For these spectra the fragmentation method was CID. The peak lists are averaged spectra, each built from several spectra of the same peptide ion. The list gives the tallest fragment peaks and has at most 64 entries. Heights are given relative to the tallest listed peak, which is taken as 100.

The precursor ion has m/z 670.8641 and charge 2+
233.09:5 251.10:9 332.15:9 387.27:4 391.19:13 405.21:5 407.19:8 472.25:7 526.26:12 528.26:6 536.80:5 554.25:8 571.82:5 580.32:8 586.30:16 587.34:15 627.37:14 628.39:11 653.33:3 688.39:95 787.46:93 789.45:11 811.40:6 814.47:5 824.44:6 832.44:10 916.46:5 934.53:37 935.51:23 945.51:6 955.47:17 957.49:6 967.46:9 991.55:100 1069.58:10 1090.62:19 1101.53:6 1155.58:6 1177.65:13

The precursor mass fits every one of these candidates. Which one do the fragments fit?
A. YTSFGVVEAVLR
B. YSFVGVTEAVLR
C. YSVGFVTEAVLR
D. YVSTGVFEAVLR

C

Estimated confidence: 99%
Ion assignments:
233.09 → b2-H2O
251.10 → b2
332.15 → b3-H2O
387.27 → y3
391.19 → internal-SVGF
405.21 → internal-GFVT
407.19 → b4
526.26 → a5
536.80 → y10-H2O++
554.25 → b5
580.32 → y11-H2O++
587.34 → y5
653.33 → b6
688.39 → y6
787.46 → y7
934.53 → y8
991.55 → y9
1090.62 → y10
1177.65 → y11